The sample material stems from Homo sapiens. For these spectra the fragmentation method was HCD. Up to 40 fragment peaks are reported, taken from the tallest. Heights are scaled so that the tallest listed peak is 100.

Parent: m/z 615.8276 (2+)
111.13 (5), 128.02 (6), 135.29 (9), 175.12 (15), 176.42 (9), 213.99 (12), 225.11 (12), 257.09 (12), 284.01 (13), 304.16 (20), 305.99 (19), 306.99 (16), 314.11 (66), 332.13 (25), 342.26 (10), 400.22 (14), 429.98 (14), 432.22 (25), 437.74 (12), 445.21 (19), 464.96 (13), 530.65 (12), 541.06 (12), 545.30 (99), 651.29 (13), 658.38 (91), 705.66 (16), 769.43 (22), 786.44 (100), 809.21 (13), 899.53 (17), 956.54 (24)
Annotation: 175.12 is y1 +R, 304.16 is y2 +E, 432.22 is y3 +Q, 545.30 is y4 +L, 658.38 is y5 +I, 786.44 is y6 +Q, 899.53 is y7 +L, 956.54 is y8 +G, 332.13 is b3 +[Acetyl]-MTG, 445.21 is b4 +L, 257.09 is b2-H2O, 314.11 is b3-H2O, 400.22 is internal-TGLQ
Best candidate: [Acetyl]-MTGLQILQER (prob. 99%)
Modified residues: acetylation on the N-terminus
Theoretical neutral mass: 1229.6438 Da
Intensity explained: 69%
Bonds covered: 8 of 9
Protein's organism: Homo sapiens
Order taken from the database: M1-T2